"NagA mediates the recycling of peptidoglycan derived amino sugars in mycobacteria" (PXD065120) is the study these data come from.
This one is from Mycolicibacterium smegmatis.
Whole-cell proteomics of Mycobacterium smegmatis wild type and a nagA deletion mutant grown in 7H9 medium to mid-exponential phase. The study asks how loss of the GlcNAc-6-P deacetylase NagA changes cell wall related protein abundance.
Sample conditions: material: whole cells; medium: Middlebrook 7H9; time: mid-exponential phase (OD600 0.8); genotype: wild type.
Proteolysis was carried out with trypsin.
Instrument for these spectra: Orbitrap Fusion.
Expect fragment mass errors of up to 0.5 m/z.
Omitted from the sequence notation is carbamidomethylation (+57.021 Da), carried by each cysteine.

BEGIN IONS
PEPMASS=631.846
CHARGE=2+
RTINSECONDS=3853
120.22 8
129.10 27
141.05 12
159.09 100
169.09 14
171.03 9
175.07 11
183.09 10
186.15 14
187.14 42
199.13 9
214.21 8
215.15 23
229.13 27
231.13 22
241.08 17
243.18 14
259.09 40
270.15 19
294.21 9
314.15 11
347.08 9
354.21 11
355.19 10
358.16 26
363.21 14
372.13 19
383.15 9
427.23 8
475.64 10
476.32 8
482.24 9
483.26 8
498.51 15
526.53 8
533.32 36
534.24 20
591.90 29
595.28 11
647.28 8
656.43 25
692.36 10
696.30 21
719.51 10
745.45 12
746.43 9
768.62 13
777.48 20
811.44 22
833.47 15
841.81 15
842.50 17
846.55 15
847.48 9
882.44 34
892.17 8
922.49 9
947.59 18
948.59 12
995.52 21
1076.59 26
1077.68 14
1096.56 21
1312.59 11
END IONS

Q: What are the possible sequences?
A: SVETTLVGLTDK - 0.99

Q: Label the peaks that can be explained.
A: 159.09 (a_2) | 187.14 (b_2) | 533.32 (y_5) | 882.44 (b_9-H2O) | 129.10 (y_1-H2O) | 1076.59 (y_10) | 947.59 (y_9) | 846.55 (y_8) | 363.21 (y_3) | 1077.68 (y_10 iso1) | 169.09 (b_2-H2O) | 745.45 (y_7) | 948.59 (y_9 iso1) | 847.48 (y_8 iso1) | 476.32 (y_4)

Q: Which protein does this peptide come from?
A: Uroporphyrin-III C-methyltransferase/uroporphyrinogen-III synthase (MSMEI_0929, I7G4G9), residues 319 to 330; the same sequence is also encoded elsewhere (other genes: 1).

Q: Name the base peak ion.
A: At m/z 159.09 the ion is a_2, which denotes the first 2 residues (SV), charge 1+, minus CO.

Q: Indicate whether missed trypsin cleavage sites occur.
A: None present.

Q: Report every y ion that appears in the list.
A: y3, y4, y5, y7, y8, y9 and y10.